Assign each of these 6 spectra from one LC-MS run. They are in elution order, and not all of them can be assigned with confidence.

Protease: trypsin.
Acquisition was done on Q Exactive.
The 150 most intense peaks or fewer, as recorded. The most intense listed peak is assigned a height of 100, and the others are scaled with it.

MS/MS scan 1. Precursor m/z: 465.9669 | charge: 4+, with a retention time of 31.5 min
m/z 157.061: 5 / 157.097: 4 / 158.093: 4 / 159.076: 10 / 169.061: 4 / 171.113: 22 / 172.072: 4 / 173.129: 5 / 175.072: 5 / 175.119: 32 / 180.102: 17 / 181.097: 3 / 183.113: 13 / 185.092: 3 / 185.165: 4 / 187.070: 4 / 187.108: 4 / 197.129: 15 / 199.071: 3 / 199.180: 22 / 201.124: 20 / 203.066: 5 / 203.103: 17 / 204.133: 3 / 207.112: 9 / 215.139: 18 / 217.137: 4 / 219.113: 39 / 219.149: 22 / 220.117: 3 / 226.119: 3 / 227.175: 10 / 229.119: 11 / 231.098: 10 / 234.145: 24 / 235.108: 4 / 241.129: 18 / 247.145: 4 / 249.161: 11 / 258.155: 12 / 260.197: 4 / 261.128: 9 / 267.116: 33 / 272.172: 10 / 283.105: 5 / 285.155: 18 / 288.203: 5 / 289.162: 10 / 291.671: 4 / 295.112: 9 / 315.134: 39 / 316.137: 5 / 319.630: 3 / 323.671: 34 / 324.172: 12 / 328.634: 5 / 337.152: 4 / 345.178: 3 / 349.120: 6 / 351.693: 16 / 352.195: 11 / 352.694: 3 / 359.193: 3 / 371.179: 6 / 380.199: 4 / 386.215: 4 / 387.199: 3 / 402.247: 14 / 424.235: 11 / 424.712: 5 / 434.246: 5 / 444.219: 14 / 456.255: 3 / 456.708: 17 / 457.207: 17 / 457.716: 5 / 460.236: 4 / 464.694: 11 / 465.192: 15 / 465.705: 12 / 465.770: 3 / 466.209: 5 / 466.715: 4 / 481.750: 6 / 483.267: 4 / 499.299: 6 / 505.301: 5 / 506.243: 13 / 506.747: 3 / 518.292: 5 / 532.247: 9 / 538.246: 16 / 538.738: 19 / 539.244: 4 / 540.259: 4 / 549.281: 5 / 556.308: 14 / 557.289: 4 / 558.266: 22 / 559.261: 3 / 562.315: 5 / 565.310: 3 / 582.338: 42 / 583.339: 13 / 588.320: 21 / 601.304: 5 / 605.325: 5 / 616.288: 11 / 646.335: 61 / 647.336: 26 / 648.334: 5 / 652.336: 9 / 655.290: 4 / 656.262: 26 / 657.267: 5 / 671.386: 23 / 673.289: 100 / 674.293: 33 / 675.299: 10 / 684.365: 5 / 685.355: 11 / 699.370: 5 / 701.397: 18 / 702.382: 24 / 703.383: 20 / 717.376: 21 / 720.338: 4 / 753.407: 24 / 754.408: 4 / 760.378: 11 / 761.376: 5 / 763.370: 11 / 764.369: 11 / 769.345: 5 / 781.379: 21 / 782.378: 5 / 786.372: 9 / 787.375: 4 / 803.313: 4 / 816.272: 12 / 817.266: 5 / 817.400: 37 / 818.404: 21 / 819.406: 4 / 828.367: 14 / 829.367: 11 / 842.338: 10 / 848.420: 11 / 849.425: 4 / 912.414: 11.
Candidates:
1) TREGNDLYMEM[Oxidation]KE[Methyl]SK	50%
2) TREGNDLYMEM[Oxidation]K[Methyl]ESK	40%
Observed mass: 1859.838 Da
Peak assignments (first sequence): 180.102: y3-H2O^2+ | 234.145: y2 | 241.129: b2-NH3 | 258.155: b2 | 261.128: y6^3+ | 328.634: b6-NH3^2+ | 337.152: b6^2+ | 359.193: y3-H2O | 387.199: b3 | 424.712: y7-CH4SO^2+ | 444.219: b4 | 456.708: y7^2+ | 457.207: y7^2+ M+1 | 505.301: y4 | 506.243: y8-CH4SO^2+ | 506.747: y8-CH4SO^2+ M+1 | 538.246: y8^2+ | 540.259: b5-H2O | 558.266: b5 | 652.336: y5 | 655.290: b6-H2O | 656.262: b6-NH3 | 657.267: b6-NH3 M+1 | 673.289: b6 | 674.293: b6 M+1 | 675.299: b6 M+2 | 717.376: y6-CH4SO | 763.370: y6-H2O | 769.345: b7-NH3 | 781.379: y6 | 782.378: y6 M+1 | 786.372: b7 | 787.375: b7 M+1 | 848.420: y7-CH4SO | 849.425: y7-CH4SO M+1 | 912.414: y7

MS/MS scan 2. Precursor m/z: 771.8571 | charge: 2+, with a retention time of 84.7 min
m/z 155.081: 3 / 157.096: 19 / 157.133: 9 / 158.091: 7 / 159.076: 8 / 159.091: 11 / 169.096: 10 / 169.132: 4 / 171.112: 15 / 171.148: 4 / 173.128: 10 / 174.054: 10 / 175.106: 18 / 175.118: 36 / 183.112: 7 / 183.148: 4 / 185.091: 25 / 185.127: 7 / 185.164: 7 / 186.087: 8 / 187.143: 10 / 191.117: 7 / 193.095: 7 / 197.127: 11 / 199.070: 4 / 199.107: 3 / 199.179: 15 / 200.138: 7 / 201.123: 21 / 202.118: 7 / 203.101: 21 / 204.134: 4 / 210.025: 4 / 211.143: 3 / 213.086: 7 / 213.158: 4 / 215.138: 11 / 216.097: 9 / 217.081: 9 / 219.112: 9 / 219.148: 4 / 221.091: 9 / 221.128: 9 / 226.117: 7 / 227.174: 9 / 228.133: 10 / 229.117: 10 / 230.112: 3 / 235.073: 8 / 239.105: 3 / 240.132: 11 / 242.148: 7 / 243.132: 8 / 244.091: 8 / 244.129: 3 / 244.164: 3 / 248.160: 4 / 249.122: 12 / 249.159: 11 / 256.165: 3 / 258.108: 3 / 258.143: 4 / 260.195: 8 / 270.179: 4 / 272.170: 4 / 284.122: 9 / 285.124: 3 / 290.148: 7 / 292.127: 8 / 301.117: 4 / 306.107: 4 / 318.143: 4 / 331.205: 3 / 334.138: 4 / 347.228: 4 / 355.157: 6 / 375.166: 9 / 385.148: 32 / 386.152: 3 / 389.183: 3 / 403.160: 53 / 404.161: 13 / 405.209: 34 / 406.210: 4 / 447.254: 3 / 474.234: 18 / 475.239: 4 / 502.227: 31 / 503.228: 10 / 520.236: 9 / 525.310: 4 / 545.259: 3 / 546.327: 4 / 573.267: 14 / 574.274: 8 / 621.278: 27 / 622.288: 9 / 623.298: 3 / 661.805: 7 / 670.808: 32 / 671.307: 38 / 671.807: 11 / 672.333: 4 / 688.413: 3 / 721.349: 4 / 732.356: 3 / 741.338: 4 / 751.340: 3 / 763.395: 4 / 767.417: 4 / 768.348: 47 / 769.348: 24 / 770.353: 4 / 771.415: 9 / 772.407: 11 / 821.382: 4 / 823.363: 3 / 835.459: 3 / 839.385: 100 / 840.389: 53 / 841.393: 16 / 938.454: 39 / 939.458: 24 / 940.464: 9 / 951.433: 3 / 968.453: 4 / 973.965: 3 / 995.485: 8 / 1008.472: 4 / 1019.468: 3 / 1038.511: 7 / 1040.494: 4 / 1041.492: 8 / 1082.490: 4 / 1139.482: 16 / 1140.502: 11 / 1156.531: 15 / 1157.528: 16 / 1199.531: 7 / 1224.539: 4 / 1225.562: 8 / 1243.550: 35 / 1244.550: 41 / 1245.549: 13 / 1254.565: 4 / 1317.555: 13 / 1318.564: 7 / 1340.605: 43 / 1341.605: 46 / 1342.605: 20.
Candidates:
1) TTPSW[Dioxidation]VAFTESER	90%
Chemical formula: C67H99N17O25
Observed mass: 1541.700 Da
Peak assignments: 158.091: y1-NH3 | 159.091: imm W | 175.106: a2 | 175.118: y1 | 185.091: b2-H2O | 203.101: b2 | 385.148: int(PSW[Dioxidation]-H2O) | 386.152: int(PSW[Dioxidation]-H2O) M+1 | 389.183: int(W[Dioxidation]VA) | 403.160: int(PSW[Dioxidation]) | 404.161: int(PSW[Dioxidation]) M+1 | 502.227: y4-H2O | 503.228: y4-H2O M+1 | 520.236: y4 | 573.267: int(PSW[Dioxidation]VA) | 574.274: int(PSW[Dioxidation]VA) M+1 | 621.278: y5 | 661.805: y11-H2O^2+ | 670.808: y11^2+ | 671.307: y11^2+ M+1 | 671.807: y11^2+ M+2 | 768.348: y6 | 769.348: y6 M+1 | 770.353: y6 M+2 | 821.382: y7-H2O | 839.385: y7 | 840.389: y7 M+1 | 841.393: y7 M+2 | 938.454: y8 | 939.458: y8 M+1 | 940.464: y8 M+2 | 1139.482: y9-NH3 | 1156.531: y9 | 1157.528: y9 M+1 | 1243.550: y10 | 1244.550: y10 M+1 | 1245.549: y10 M+2 | 1340.605: y11 | 1341.605: y11 M+1 | 1342.605: y11 M+2

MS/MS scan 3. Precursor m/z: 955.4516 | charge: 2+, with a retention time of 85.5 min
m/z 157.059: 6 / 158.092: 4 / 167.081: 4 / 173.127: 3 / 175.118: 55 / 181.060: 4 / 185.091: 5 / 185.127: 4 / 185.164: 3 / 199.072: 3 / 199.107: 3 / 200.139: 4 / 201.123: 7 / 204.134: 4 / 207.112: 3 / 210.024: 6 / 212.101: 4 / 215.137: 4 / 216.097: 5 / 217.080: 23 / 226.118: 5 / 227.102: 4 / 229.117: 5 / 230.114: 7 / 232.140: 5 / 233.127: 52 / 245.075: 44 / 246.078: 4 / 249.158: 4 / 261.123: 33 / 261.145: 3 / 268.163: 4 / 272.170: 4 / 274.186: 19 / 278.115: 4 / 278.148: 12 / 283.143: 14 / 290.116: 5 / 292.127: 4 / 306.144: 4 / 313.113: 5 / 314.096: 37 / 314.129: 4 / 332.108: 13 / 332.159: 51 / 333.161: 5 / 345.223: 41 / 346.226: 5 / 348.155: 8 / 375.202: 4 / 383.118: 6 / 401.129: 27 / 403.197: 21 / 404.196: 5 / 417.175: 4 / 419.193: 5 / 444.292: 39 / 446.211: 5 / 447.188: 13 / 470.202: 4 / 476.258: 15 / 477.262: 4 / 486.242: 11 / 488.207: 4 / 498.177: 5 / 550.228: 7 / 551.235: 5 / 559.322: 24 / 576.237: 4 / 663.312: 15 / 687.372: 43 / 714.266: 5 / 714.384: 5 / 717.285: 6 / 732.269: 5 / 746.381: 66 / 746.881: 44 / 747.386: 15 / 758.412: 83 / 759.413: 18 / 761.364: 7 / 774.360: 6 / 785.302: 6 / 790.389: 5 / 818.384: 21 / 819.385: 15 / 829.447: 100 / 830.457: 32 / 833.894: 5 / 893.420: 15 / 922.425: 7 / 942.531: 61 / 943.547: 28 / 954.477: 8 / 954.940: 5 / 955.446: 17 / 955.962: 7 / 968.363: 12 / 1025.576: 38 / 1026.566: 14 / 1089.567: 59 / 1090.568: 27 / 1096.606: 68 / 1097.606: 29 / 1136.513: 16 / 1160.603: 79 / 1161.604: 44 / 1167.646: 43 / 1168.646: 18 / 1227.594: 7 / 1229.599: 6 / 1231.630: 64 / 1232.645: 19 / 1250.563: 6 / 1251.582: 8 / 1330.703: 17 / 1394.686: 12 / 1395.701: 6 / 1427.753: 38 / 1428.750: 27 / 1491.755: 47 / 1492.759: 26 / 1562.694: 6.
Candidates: no confident match
Observed mass: 1908.889 Da

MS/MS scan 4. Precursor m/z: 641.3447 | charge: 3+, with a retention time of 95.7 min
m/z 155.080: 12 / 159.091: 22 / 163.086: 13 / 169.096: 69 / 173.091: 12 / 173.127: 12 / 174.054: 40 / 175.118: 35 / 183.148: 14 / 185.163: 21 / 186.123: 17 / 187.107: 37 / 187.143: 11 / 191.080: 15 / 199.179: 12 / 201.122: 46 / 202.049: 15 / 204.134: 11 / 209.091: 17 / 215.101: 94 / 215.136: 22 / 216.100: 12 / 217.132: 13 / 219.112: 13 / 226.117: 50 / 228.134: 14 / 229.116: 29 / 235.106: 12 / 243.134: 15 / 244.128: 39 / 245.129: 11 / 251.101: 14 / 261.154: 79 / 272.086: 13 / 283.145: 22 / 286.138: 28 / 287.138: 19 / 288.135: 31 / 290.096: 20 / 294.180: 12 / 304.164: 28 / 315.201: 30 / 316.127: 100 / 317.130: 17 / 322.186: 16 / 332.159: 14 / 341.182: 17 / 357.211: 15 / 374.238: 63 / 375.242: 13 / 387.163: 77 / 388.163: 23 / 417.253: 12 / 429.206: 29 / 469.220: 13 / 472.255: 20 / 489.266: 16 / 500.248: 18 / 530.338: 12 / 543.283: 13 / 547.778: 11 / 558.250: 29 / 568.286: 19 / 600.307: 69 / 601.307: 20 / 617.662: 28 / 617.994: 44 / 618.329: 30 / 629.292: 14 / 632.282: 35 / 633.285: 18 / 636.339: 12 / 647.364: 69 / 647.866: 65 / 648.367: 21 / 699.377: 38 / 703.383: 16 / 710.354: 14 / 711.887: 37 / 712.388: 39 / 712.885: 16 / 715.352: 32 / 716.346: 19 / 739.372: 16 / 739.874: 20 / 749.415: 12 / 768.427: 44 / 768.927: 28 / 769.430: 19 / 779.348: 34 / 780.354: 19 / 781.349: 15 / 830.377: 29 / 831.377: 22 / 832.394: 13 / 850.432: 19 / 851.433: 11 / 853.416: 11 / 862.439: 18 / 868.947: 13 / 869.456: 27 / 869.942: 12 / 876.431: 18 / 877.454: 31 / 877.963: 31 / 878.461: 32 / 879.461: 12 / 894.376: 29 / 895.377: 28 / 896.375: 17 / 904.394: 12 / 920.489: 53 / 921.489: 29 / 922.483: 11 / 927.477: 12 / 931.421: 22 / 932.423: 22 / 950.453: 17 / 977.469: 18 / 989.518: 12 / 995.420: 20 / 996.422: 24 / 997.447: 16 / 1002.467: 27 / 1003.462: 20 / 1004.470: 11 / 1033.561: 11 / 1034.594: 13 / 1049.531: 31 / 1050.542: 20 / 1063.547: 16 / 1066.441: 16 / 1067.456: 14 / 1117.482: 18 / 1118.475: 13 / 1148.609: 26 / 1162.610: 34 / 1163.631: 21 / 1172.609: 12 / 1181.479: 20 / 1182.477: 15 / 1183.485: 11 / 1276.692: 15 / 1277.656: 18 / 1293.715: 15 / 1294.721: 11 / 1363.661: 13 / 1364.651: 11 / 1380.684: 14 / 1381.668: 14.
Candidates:
1) APW[Dioxidation]IEPLRGPNGLDLNK	40%
Observed mass: 1921.012 Da
Peak assignments: 159.091: imm W | 169.096: b2 | 244.128: y2-NH3 | 245.129: y2-NH3 M+1 | 261.154: y2 | 286.138: int(GLD) | 357.211: y3-NH3 | 374.238: y3 | 375.242: y3 M+1 | 387.163: b3 | 388.163: b3 M+1 | 472.255: a4 | 489.266: y4 | 500.248: b4 | 558.250: int(PW[Dioxidation]IE) | 617.662: y16^3+ | 617.994: y16^3+ M+1 | 618.329: y16^3+ M+2 | 629.292: b5 | 647.364: y12^2+ | 647.866: y12^2+ M+1 | 648.367: y12^2+ M+2 | 711.887: y13^2+ | 712.388: y13^2+ M+1 | 712.885: y13^2+ M+2 | 768.427: y14^2+ | 768.927: y14^2+ M+1 | 769.430: y14^2+ M+2 | 868.947: y15-NH3^2+ | 869.456: y15-NH3^2+ M+1 | 877.454: y15^2+ | 877.963: y15^2+ M+1 | 878.461: y15^2+ M+2 | 927.477: y9 | 1276.692: y12-NH3 | 1293.715: y12 | 1294.721: y12 M+1

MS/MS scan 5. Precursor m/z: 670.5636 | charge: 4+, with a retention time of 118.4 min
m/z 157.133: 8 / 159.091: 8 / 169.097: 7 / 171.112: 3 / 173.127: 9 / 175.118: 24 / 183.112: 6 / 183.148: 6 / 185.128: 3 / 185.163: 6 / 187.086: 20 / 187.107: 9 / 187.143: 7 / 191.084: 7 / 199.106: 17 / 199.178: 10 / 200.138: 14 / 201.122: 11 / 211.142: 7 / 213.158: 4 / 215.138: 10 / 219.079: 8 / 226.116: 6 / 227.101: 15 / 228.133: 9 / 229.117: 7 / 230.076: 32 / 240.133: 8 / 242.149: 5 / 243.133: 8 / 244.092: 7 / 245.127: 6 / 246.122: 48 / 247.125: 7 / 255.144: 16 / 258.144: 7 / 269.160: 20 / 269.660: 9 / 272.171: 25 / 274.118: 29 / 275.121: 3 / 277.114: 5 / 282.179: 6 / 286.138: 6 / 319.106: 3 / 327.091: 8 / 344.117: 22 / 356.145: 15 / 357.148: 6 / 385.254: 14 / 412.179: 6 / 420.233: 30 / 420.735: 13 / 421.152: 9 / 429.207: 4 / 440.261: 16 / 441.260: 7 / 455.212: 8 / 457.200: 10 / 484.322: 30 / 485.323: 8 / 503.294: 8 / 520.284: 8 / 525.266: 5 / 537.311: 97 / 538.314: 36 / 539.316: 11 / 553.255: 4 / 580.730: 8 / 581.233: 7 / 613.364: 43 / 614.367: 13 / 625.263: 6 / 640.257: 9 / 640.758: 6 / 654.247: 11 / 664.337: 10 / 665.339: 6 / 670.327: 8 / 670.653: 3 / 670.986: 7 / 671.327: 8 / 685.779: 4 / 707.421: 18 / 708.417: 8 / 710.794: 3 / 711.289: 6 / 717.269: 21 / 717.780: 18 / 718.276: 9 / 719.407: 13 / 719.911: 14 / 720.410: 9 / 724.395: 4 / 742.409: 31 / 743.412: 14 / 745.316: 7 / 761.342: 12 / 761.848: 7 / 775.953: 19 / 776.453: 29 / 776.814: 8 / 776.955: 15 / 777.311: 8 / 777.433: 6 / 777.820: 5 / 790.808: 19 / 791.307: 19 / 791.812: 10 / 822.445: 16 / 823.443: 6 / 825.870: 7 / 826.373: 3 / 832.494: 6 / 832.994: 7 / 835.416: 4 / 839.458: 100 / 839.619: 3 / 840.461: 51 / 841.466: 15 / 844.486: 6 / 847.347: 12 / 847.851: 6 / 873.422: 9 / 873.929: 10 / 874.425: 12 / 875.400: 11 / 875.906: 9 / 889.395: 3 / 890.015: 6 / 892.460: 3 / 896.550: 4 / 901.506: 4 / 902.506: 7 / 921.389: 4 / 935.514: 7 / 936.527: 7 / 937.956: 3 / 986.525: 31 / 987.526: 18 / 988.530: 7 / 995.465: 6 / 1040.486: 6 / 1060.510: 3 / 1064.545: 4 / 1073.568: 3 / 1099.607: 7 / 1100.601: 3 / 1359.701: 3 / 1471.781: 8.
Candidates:
1) SWM[Oxidation]AAQDQPHENFIFPEEVLPR + a sodium ion in place of a proton (+21.982 Da) (site open)	90%
Observed mass: 2678.225 Da
Peak assignments: 159.091: imm W | 175.118: y1 | 246.122: a2 | 247.125: a2 M+1 | 255.144: y2-NH3 | 272.171: y2 | 274.118: b2 | 275.121: b2 M+1 | 356.145: int(PEE) | 357.148: int(PEE) M+1 | 385.254: y3 | 420.233: y7^2+ | 420.735: y7^2+ M+1 | 421.152: b3 | 455.212: int(PEEV) | 484.322: y4 | 485.323: y4 M+1 | 613.364: y5 | 614.367: y5 M+1 | 717.269: b12^2+ | 724.395: y6-H2O | 742.409: y6 | 743.412: y6 M+1 | 790.808: b13^2+ | 791.307: b13^2+ M+1 | 791.812: b13^2+ M+2 | 839.458: y7 | 840.461: y7 M+1 | 841.466: y7 M+2 | 847.347: b14^2+ | 847.851: b14^2+ M+1 | 873.422: y14^2+ | 873.929: y14^2+ M+1 | 874.425: y14^2+ M+2 | 986.525: y8 | 987.526: y8 M+1 | 988.530: y8 M+2 | 1099.607: y9 | 1100.601: y9 M+1

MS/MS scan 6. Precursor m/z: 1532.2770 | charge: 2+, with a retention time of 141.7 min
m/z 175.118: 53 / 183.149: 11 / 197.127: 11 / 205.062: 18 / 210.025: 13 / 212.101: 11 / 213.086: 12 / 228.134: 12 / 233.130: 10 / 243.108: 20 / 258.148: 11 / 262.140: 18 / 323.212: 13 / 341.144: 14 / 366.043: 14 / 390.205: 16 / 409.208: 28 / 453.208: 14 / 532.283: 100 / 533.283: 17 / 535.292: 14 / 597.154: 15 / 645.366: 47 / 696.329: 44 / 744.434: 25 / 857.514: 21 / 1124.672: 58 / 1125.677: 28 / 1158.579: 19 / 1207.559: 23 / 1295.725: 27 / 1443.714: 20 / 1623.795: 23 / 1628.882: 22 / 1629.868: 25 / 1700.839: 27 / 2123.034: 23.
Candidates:
1) EQTLNQILTEM[Oxidation]DGFEGNPGIIVIAATNR selected as M+3	90%
Chemical formula: C131H214N36O46S
Observed mass: 3062.539 Da (M+3 peak)
Peak assignments: 175.118: y1 | 212.101: int(NP) | 228.134: int(LN) | 243.108: int(NQ) | 341.144: b3-H2O | 390.205: y3 | 532.283: y5 | 533.283: y5 M+1 | 645.366: y6 | 696.329: b6-H2O | 744.434: y7 | 857.514: y8 | 1124.672: y11 | 1125.677: y11 M+1 | 1295.725: y13 | 1628.882: y16